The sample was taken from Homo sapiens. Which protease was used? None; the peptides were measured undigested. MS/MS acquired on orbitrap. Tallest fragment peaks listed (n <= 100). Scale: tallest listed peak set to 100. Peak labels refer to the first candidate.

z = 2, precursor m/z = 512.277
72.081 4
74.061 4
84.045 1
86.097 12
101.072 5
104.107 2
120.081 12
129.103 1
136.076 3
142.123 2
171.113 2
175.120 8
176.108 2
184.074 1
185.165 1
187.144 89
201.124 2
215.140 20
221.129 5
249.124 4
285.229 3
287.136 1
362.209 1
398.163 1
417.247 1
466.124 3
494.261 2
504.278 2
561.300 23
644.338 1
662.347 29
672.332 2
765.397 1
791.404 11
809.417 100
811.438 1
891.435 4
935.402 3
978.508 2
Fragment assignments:
74.061  a(1)
84.045  imm(E-H2O)
86.097  imm(L/I)
120.081  imm(F)
175.120  y(1)
187.144  a(2)
201.124  int SI
215.140  b(2)
221.129  int FT-CO
249.124  int FT
287.136  y(2)-NH3
362.209  b(3)
417.247  y(3)
504.278  y(4)
561.300  y(5)
644.338  y(6)-H2O
662.347  y(6)
791.404  y(7)-H2O
809.417  y(7)
Best hit: TIFTGSIER (prob. 0.99)
Mods: none; Molecular formula: C45H74N12O15; Monoisotopic mass: 1022.5397 Da; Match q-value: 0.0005